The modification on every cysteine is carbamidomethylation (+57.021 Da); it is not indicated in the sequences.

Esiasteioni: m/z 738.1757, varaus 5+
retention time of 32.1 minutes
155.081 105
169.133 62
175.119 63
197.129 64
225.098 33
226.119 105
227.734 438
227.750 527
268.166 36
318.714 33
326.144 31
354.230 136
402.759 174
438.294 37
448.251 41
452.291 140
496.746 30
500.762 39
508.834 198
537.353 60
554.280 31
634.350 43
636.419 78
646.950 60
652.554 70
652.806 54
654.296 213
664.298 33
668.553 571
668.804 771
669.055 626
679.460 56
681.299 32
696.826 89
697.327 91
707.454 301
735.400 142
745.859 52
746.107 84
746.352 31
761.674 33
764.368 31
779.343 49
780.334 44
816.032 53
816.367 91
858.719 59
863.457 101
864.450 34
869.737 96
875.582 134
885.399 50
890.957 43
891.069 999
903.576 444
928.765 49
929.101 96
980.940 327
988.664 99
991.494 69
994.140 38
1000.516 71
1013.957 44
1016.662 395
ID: RPGIIVAPVLPGAYQQSHSQGYGYM[Oxidation]HQTSVSSVR (90%)
Modifications: oxidation on M25; Molecular formula: C162H252N48O49S; Theoretical neutral mass: 3685.8423 Da; Share of listed intensity explained: 50%; Cleavages seen: 16 of 33; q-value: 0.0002; Precursor neutral mass: 3685.842 Da; Order not fixed by the main ion series: R1-I5, G12-A13, S17-M25, S29-V30, S31-V33
Interpreted peaks: [(891.07, "y24+++"), (903.58, "b9"), (1016.66, "b10"), (707.45, "b7"), (508.83, "b10++"), (402.76, "b8++"), (735.40, "y7"), (452.29, "b9++"), (354.23, "b7++"), (875.58, "a9"), (226.12, "internal PGA"), (155.08, "internal PG"), (863.46, "y8"), (988.66, "a10"), (929.10, "y25+++ isotope"), (816.37, "y21+++ isotope"), (636.42, "b6"), (1000.52, "y9"), (197.13, "internal PV"), (175.12, "y1"), (169.13, "internal PV-CO"), (537.35, "b5"), (858.72, "y23+++"), (679.46, "a7"), (816.03, "y21+++"), (928.77, "y25+++"), (1013.96, "y18++"), (634.35, "y6"), (448.25, "y4"), (500.76, "y9++"), (994.14, "y27+++"), (268.17, "internal PGI"), (225.10, "internal SH"), (761.67, "y20+++"), (318.71, "b6++")]

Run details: Protease: trypsin. Fragmentation: HCD.